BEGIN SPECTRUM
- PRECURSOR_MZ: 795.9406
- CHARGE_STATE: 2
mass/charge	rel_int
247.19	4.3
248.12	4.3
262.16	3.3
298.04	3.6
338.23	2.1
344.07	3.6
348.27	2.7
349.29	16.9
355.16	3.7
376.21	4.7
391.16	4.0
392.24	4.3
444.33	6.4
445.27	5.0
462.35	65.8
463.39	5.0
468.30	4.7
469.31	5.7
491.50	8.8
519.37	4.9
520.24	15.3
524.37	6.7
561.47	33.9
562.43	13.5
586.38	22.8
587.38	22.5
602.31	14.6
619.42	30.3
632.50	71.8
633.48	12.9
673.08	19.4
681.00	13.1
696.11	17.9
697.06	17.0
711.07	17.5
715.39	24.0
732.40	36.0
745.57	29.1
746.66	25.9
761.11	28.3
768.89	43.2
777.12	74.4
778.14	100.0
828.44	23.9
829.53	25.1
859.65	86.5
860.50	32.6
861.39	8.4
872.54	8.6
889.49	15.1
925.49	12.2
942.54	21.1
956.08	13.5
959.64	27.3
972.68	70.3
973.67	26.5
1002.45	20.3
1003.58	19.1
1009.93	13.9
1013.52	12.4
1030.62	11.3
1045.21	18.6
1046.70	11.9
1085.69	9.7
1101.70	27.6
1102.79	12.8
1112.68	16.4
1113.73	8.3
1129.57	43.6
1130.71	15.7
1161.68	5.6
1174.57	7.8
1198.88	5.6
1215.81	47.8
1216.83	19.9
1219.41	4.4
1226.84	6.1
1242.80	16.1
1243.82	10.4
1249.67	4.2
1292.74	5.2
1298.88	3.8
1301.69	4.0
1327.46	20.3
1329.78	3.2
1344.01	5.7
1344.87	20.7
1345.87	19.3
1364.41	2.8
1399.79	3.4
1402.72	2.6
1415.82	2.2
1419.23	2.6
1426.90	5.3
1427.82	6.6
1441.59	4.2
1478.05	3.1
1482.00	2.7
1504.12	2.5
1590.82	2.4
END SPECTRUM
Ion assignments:
- 349.29: y3
- 462.35: y4
- 561.47: y5
- 632.50: y6
- 745.57: y7
- 859.65: y8
- 972.68: y9
- 1101.70: y10
- 1215.81: y11
- 1344.87: y12
- 673.08: y12^2
- 247.19: b2
- 376.21: b3
- 619.42: b5
- 732.40: b6
- 959.64: b8
- 1030.62: b9
- 1129.57: b10
- 1242.80: b11
- 444.33: y4-H2O
- 602.31: b5-NH3
- 715.39: b6-NH3
- 828.44: b7-H2O
- 829.53: b7-NH3
- 942.54: b8-NH3
- 1013.52: b9-NH3
- 1112.68: b10-NH3
- 1426.90: b13-H2O
- 1427.82: b13-NH3
- 348.27: a3
- 463.39: y4 M+1
- 562.43: y5 M+1
- 633.48: y6 M+1
- 860.50: y8 M+1
- 973.67: y9 M+1
- 1102.79: y10 M+1
- 1113.73: b10-NH3 M+1
- 1130.71: b10 M+1
- 1216.83: y11 M+1
- 1243.82: b11 M+1
- 1345.87: y12 M+1
Possible peptides:
  VFENEINIAVLTTK | 0.99
Modified residues: none
Chemical formula: C72H119N17O23
Mass error: +0.1 ppm
Backbone bonds with an ion: 10 of 13
Neutral mass: 1589.867 Da
Stretches of unproven order: V1-F2, T12-K14

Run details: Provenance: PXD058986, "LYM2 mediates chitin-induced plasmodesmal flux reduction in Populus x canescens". Source species: Populus tremula x Populus alba. Sample details: strain: INRA 717-1B4; material: leaf; extract: chitin bead affinity pull-down, SDS-PAGE gel slice in-gel tryptic digest. Protease for the digest: trypsin. These spectra were measured on LTQ Orbitrap Velos. The fragment scans are low resolution (about ±0.5 m/z).